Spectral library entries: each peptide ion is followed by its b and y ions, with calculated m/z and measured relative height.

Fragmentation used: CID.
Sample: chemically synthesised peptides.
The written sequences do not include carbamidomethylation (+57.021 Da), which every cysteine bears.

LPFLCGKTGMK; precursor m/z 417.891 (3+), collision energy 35
147.113 1 y_1
211.144 4 b_2
218.615 1 y_4++
278.153 1 y_2
282.662 1 y_5++
311.173 1 y_6++
335.175 1 y_3
358.213 1 b_3
391.188 2 y_7++
408.725 1 b_7++
436.222 1 y_4
447.730 2 y_8++
459.249 1 b_8++
471.297 1 b_4
487.760 1 b_9++
521.265 55 y_9++
553.280 1 b_10++
564.317 1 y_5
569.791 100 y_10++
621.339 1 y_6
631.327 1 b_5
688.349 1 b_6
781.370 1 y_7
816.444 1 b_7
894.454 1 y_8
917.491 1 b_8
974.513 1 b_9
1041.522 1 y_9
1105.553 1 b_10

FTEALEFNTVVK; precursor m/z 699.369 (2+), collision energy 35
246.181 5 y_2
249.123 7 b_2
345.250 5 y_3
354.208 1 y_6++
378.166 5 b_3
446.297 10 y_4
449.203 15 b_4
475.271 1 y_8++
510.790 1 y_9++
560.340 25 y_5
562.287 21 b_5
575.311 8 y_10++
625.835 5 y_11++
691.330 13 b_6
707.409 49 y_6
836.451 100 y_7
838.398 9 b_7
949.535 52 y_8
952.441 5 b_8
1020.572 28 y_9
1053.489 3 b_9
1149.615 25 y_10
1152.557 6 b_10
1250.663 1 y_11
1251.626 11 b_11

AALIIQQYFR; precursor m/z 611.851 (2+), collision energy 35
175.119 3 y_1
256.166 31 b_3
322.187 32 y_2
369.250 47 b_4
371.188 2 y_5++
427.730 3 y_6++
482.334 35 b_5
484.272 10 y_7++
485.251 30 y_3
540.814 49 y_8++
576.332 3 y_9++
613.309 1 y_4
738.451 16 b_7
741.368 82 y_5
854.452 100 y_6
901.514 24 b_8
967.536 29 y_7
1048.583 15 b_9
1080.620 3 y_8
1151.657 1 y_9

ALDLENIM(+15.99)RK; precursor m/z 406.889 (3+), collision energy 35
147.113 1 y_1
152.111 1 y_2++
185.128 7 b_2
225.628 1 y_3++
282.170 1 y_4++
300.155 1 b_3
303.214 1 y_2
339.192 1 y_5++
413.239 1 b_4
450.249 1 y_3
460.255 5 y_7++
517.769 100 y_8++
536.776 1 b_9++
542.282 1 b_5
563.333 1 y_4
574.311 6 y_9++
656.325 1 b_6
677.376 1 y_5
806.419 1 y_6
919.503 1 y_7

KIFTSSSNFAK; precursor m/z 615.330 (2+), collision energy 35
218.150 2 y_2
242.186 8 b_2
289.171 1 b_5++
327.166 1 y_6++
332.687 1 b_6++
365.218 2 y_3
370.682 1 y_7++
389.255 7 b_3
421.206 1 y_8++
479.261 2 y_4
490.302 5 b_4
494.740 1 y_9++
506.759 4 b_9++
542.277 4 b_10++
551.282 1 y_10++
566.293 3 y_5
577.334 3 b_5
653.325 11 y_6
664.366 1 b_6
740.357 25 y_7
751.398 2 b_7
841.405 40 y_8
865.441 5 b_8
988.473 100 y_9
1012.510 6 b_9
1083.547 15 b_10
1101.557 44 y_10

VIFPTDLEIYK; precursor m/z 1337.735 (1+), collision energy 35
423.260 6 y_3
457.281 2 b_4
552.303 18 y_4
558.329 2 b_5
665.387 68 y_5
673.356 11 b_6
780.414 13 y_6
786.440 10 b_7
881.461 20 y_7
915.482 65 b_8
978.514 100 y_8
1028.566 48 b_9
1125.583 96 y_9
1191.630 23 b_10
1238.667 4 y_10

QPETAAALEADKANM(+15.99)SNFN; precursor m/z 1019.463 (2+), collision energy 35
355.161 3 b_3
394.172 6 y_3
456.209 2 b_4
481.204 17 y_4
527.246 5 b_5
528.724 1 y_9++
564.243 6 y_10++
598.283 9 b_6
613.307 1 b_12++
628.240 20 y_5
669.320 17 b_7
685.306 2 y_12++
742.282 41 y_6
756.343 2 y_14++
779.364 8 b_15++
782.404 27 b_8
813.320 29 y_7
822.880 5 b_16++
842.386 4 y_16++
879.902 26 b_17++
911.447 30 b_9
941.415 47 y_8
953.436 100 b_18++
955.433 18 y_18++
982.484 18 b_10
1056.442 48 y_9
1097.511 19 b_11
1127.479 72 y_10
1225.606 15 b_12
1256.521 75 y_11
1296.643 27 b_13
1369.605 44 y_12
1410.686 12 b_14
1440.642 35 y_13
1511.679 25 y_14
1557.721 17 b_15
1582.717 5 y_15
1644.753 4 b_16
1683.764 3 y_16
1758.796 2 b_17
1812.807 2 y_17

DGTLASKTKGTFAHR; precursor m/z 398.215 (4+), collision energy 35
128.410 1 y_3+++
156.593 3 y_2++
173.056 4 b_2
175.119 5 y_1
177.433 1 y_4+++
192.111 2 y_3++
211.115 1 y_5+++
230.122 1 y_6+++
265.645 2 y_4++
274.103 5 b_3
312.178 9 y_2
316.169 1 y_5++
320.510 1 b_10+++
337.179 2 b_7++
344.680 7 y_6++
349.202 4 y_9+++
354.193 3 b_11+++
378.212 47 y_10+++
383.215 16 y_3
387.187 8 b_4
401.891 33 y_11+++
408.727 3 y_7++
426.894 1 b_13+++
439.586 100 y_12+++
458.225 62 b_5
459.251 15 y_8++
472.581 4 b_14+++
473.269 61 y_13+++
480.261 4 b_10++
492.276 31 y_14+++
523.299 4 y_9++
530.283 4 y_4
545.257 1 b_6
566.815 5 y_10++
602.333 9 y_11++
604.320 1 b_12++
631.331 1 y_5
658.875 1 y_12++
673.352 1 b_7
688.353 2 y_6
708.367 1 b_14++
709.399 1 y_13++
774.399 1 b_8
816.448 1 y_7
917.495 1 y_8
959.516 1 b_10

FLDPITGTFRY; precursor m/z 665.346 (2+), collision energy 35
261.160 20 b_2
322.164 1 y_5++
338.182 3 y_2
372.687 1 y_6++
376.187 48 b_3
429.229 1 y_7++
473.239 3 b_4
477.756 32 y_8++
485.251 8 y_3
535.269 43 y_9++
574.809 28 b_10++
586.298 20 y_4
586.324 20 b_5
591.811 2 y_10++
643.320 33 y_5
687.371 13 b_6
744.367 42 y_6
744.393 42 b_7
845.440 4 b_8
857.452 5 y_7
954.504 100 y_8
992.509 2 b_9
1069.531 57 y_9
1148.610 1 b_10
1182.615 1 y_10

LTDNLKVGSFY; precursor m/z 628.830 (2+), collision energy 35
182.081 6 y_1
215.139 13 b_2
329.150 35 y_2
330.166 8 b_3
343.198 2 b_6++
407.229 1 y_7++
416.182 6 y_3
421.243 1 b_8++
444.209 15 b_4
464.250 4 y_8++
473.203 9 y_4
521.764 5 y_9++
538.293 14 b_10++
557.293 49 b_5
572.271 49 y_5
572.288 49 y_10++
685.388 14 b_6
700.366 100 y_6
784.456 23 b_7
813.451 21 y_7
841.478 11 b_8
927.493 20 y_8
928.510 33 b_9
1042.520 63 y_9
1075.578 26 b_10
1143.568 8 y_10

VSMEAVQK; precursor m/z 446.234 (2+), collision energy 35
147.113 3 y_1
187.108 29 b_2
275.171 5 y_2
287.663 1 y_5++
318.148 1 b_3
353.184 24 y_6++
374.240 5 y_3
396.700 5 y_7++
518.228 4 b_5
574.320 28 y_5
617.296 5 b_6
705.360 100 y_6
745.355 9 b_7
792.392 36 y_7